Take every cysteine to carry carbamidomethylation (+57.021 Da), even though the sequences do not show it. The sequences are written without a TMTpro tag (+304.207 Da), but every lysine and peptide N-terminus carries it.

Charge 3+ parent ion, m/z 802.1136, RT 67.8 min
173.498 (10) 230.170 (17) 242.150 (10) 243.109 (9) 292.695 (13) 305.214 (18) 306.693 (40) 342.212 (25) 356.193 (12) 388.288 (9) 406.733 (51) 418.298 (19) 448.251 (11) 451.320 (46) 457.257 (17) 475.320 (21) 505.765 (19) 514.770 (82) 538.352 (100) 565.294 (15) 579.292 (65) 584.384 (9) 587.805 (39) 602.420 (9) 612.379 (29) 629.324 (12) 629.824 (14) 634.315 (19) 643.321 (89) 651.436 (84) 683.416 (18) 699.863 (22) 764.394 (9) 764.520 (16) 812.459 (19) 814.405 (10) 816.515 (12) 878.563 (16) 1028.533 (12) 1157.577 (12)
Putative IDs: {"LGHAETDEQLQNIISK": 0.99}
PTMs: only the fixed ones | Molecular formula: C92[13C]14H176N24[15N]4O34 | Theoretical neutral mass: 2403.3255 Da | Matched intensity: 84% | Bonds covered: 15 of 15 | From protein: Ecm29 proteasome adaptor and scaffold (Ecpas, A0A8I6A123)
Peak assignments:
451.320 y1
538.352 y2
651.436 y3
764.520 y4
878.563 y5
418.298 b1
475.320 b2
612.379 b3
306.693 b3^2+
683.416 b4
342.212 b4^2+
812.459 b5
406.733 b5^2+
457.257 b6^2+
1028.533 b7
514.770 b7^2+
1157.577 b8
579.292 b8^2+
643.321 b9^2+
699.863 b10^2+
448.251 b6-18^2+
505.765 b7-18^2+
634.315 b9-18^2+
584.384 a3
242.150 int QL
243.109 int QN
356.193 int LQN
305.214 whole tag

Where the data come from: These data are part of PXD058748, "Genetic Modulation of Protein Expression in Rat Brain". The specimen is from Rattus norvegicus. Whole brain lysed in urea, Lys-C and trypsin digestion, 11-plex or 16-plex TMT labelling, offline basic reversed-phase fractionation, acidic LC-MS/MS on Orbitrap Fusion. Sample conditions: material: whole brain. Digest: trypsin. MS instrument: Orbitrap Fusion | fragmentation: HCD.